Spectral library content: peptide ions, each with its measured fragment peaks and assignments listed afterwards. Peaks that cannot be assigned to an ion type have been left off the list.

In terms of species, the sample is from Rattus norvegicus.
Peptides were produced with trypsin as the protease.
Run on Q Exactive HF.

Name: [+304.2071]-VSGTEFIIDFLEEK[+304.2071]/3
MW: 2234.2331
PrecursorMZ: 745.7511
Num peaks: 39
120.081 60 F immonium
215.139 2 int LE-CO
229.118 2 int ID
233.165 5 int FI-CO
235.108 2 int DF-CO
243.134 3 int LE
261.160 4 int FI
263.103 3 int DF
305.214 4 intact tag
342.202 5 int IID
376.187 3 int IDF
404.283 7 b1
451.320 26 y1
489.272 2 int FIID
491.315 2 b2
548.336 3 b3
562.352 4 y2-H2O
580.362 27 y2
631.373 6 b4-H2O
649.384 8 b4
691.395 8 y3-H2O
709.405 38 y3
750.432 3 a5
760.416 13 b5-H2O
778.426 81 b5
804.480 1 y4-H2O
822.489 16 y4
897.502 8 a6
907.484 4 b6-H2O
925.495 100 b6
969.557 6 y5
1010.584 4 a7
1020.568 2 b7-H2O
1038.579 38 b7
1066.575 1 y6-H2O
1084.585 8 y6
1151.663 5 b8
1197.669 3 y7
1266.691 15 b9
P(correct): 99%

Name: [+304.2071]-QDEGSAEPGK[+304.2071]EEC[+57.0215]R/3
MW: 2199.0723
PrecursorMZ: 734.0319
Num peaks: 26
175.119 13 y1
305.214 6 intact tag
335.150 23 y2
433.273 11 b1
464.192 9 y3
548.300 23 b2
593.236 5 y4
654.831 6 y8++
677.342 9 b3
690.348 6 y9++
716.422 5 int EPGK[+304.2071]
728.358 9 parent-NH3+++
803.386 5 b5-H2O
821.396 14 b5
845.473 4 int PGK[+304.2071]EE
868.951 7 b11++
892.433 13 b6
933.472 5 b12++
1082.558 4 y6
1162.586 17 y7-NH3
1179.612 100 y7
1308.655 5 y8
1379.691 5 y9
1523.744 26 y11
1652.787 30 y12
1767.812 18 y13
P(correct): 99%

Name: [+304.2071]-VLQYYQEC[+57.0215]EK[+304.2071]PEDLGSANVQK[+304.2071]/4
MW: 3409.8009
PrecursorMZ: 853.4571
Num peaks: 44
136.076 100 Y immonium
186.088 6 int AN
186.124 12 int NV-CO
214.119 4 int NV
227.103 5 int PE
258.109 8 int QE
292.130 12 int QY
305.215 30 intact tag
342.130 28 int PED
376.289 7 a1
404.284 35 b1
421.173 4 int YQE
451.321 79 y1
455.215 7 int PEDL
512.236 5 int PEDLG
517.368 29 b2
561.371 10 y2-H2O
562.353 49 y2-NH3
579.380 98 y2
599.268 4 int PEDLGS
617.433 4 a3
645.427 78 b3
678.449 25 y3
722.385 11 int C[+57.0215]EK[+304.2071]
775.469 4 y4-NH3
780.497 6 a4
792.493 16 y4
808.491 67 b4
851.428 8 int EC[+57.0215]EK[+304.2071]
863.530 4 y5
943.558 3 a5
971.555 26 b5
1007.583 4 y7
1099.614 9 b6
1228.657 14 b7
1444.767 5 y11-NH3
1461.792 4 y11
1922.041 15 a10
1933.013 7 b10-NH3
1950.034 79 b10
2176.130 4 b12
2291.157 13 b13
2404.238 5 b14
2461.263 3 b15
P(correct): 99%

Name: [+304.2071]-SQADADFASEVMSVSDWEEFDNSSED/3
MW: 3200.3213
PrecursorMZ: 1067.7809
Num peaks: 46
120.081 43 F immonium
159.092 6 W immonium
187.071 2 int AD
189.087 4 int SE-CO
199.071 5 int SE-H2O
202.082 2 int NS
217.082 9 int SE
230.077 2 int DN
235.108 2 int DF-CO
245.077 8 y2-H2O
258.107 2 int ADA
263.088 2 y2
263.103 3 int DF
288.134 6 int WE-CO
302.099 3 int DAD
302.113 2 int DW
316.129 3 int WE
316.151 2 int SEV
334.140 1 int ADF
350.120 2 y3
373.134 2 int ADAD
377.147 1 int FDN
389.146 2 int SDW
392.247 3 b1
445.172 3 int WEE
518.190 4 int SDWE
520.304 6 b2
560.199 2 int DWEE
591.342 10 b3
706.370 21 b4
777.406 22 b5
874.422 5 b6-H2O
892.433 100 b6
1011.508 3 a7
1021.491 3 b7-H2O
1039.502 49 b7
1092.528 3 b8-H2O
1110.539 48 b8
1179.561 20 b9-H2O
1197.571 11 b9
1298.618 1 a10
1308.604 15 b10-H2O
1326.614 17 b10
1425.683 12 b11
1556.721 3 b12
1724.813 1 b14-H2O
P(correct): 99%

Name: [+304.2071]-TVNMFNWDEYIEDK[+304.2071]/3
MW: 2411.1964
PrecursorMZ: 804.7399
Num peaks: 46
120.081 38 F immonium
136.076 30 Y immonium
159.092 49 W immonium
245.077 7 int DE
249.160 9 int YI-CO
262.119 10 int FN
273.135 7 int NW-CO
277.155 3 int YI
301.129 9 int NW
302.114 10 int WD
305.214 8 intact tag
406.262 11 b1
408.140 3 int DEY
416.157 9 int NWD
431.155 8 int WDE
451.320 37 y1
505.330 15 b2
545.197 7 int NWDE
563.224 3 int FNWD
566.347 48 y2
591.379 3 a3
619.374 64 b3
677.379 14 y3-H2O
695.390 96 y3
722.419 12 a4
733.387 3 b4-NH3
750.414 99 b4
808.473 46 y4
869.487 12 a5
880.455 4 b5-NH3
897.482 65 b5
971.537 17 y5
983.530 9 a6
994.500 6 b6-NH3
1011.525 100 b6
1082.569 3 y6-H2O
1100.580 7 y6
1169.611 5 a7
1180.578 4 b7-NH3
1197.604 23 b7
1215.606 9 y7
1295.605 28 b8-NH3
1312.632 12 b8
1413.680 3 a9
1424.648 22 b9-NH3
1441.674 18 b9
P(correct): 99%